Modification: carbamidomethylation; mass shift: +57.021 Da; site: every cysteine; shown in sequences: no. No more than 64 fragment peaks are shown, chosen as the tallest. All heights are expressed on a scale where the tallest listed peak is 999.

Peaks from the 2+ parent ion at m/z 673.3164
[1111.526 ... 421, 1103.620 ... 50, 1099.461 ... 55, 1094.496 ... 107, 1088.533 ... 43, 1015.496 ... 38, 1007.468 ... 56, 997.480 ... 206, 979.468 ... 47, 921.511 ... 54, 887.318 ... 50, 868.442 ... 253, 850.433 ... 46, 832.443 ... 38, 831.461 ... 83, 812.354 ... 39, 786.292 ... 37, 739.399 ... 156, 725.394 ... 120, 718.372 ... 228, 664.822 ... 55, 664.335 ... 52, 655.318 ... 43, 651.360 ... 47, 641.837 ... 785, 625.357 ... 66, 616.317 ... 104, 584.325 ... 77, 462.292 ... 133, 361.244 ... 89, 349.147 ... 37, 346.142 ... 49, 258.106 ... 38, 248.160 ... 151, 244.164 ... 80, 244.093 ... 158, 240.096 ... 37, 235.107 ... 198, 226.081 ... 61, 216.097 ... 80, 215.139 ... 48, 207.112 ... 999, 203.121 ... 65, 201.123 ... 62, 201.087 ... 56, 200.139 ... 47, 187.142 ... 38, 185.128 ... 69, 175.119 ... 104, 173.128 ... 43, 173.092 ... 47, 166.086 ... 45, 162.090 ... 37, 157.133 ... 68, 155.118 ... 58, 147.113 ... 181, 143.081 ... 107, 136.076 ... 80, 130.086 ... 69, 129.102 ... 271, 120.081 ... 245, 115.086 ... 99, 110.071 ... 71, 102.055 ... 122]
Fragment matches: 147.113 [y1], 248.160 [y2], 361.244 [y3], 462.292 [y4], 625.357 [y5], 739.399 [y6], 868.442 [y7], 997.480 [y8], 1111.526 [y9], 235.107 [b2], 349.147 [b3], 129.102 [y1-18], 130.086 [y1-17], 850.433 [y7-18], 979.468 [y8-18], 1094.496 [y9-17], 207.112 [a2], 187.142 [internal TL-28], 215.139 [internal TL], 216.097 [internal NE-28], 226.081 [internal NE-18], 244.093 [internal NE], 102.055 [immonium E], 120.081 [immonium F], 136.076 [immonium Y]
Leading candidate: SFNEENYTLTK
Estimated confidence: 99%
Runners-up: none
Mods: none | Calculated mass: 1344.6198 Da | Backbone bonds with an ion: 9 of 10 | Measured neutral mass: 1344.618 Da | Residues the ladder does not order: S1-F2

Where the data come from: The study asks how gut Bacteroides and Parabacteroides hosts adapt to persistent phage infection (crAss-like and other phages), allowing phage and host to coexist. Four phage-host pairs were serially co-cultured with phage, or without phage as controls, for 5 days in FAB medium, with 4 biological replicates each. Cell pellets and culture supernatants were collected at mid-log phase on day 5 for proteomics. Cleaved with trypsin. The instrument in this experiment was Orbitrap Exploris 480; ions were fragmented by HCD.